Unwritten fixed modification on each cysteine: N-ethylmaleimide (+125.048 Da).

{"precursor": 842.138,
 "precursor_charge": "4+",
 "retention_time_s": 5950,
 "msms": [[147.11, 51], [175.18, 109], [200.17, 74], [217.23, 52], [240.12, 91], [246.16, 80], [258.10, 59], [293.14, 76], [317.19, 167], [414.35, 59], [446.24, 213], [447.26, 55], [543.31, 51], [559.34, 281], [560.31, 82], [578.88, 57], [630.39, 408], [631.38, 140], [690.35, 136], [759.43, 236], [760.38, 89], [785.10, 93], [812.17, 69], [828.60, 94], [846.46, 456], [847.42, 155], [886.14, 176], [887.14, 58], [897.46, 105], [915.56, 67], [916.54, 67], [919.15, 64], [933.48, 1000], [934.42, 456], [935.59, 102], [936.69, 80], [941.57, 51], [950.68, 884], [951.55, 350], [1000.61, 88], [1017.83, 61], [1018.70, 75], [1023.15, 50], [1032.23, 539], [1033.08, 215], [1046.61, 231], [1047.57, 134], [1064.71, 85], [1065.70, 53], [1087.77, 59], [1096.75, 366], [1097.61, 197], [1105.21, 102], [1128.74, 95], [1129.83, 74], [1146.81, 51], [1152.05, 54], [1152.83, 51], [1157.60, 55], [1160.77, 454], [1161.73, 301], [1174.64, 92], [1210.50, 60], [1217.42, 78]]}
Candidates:
  AKVDEFPLCGHM[+15.9949]VSDEYEQLSSEALEAAR (confident, 99%)
PTMs: oxidation on M12
Formula: C144H221N37O52S2
Backbone bonds with an ion: 20 of 28
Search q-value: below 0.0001
Neutral mass: 3364.523 Da
Fragment assignments: y9+ 933.48, b16++ 950.68, b17++ 1032.23, y8+ 846.46, y9+ M+1 934.42, b19++ 1160.77, y6+ 630.39, b18++ 1096.75, y5+ 559.34, y7+ 759.43, y10+ 1046.61, y4+ 446.24, b15++ 886.14, y3+ 317.19, y8+ M+1 847.42, y6+ M+1 631.38, b6+ 690.35, y10+ M+1 1047.57, y1+ 175.18, b14++ 828.60, b13++ 785.10, y11+ 1174.64, y7+ M+1 760.38, b28+++ 1064.71, y5+ M+1 560.31, y2+ 246.16, b2+ 200.17, y9-H2O+ 915.56, b4+ 414.35, y4+ M+1 447.26, b16-H2O++ 941.57, b5+ 543.31

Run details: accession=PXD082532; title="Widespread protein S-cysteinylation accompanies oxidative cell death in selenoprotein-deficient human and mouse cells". Species in the dataset: Homo sapiens and Mus musculus. The peptides come from proteins digested with trypsin. Data were collected with HCD fragmentation on Orbitrap Fusion Lumos. Low-resolution MS/MS; allow 0.5 m/z on fragment masses.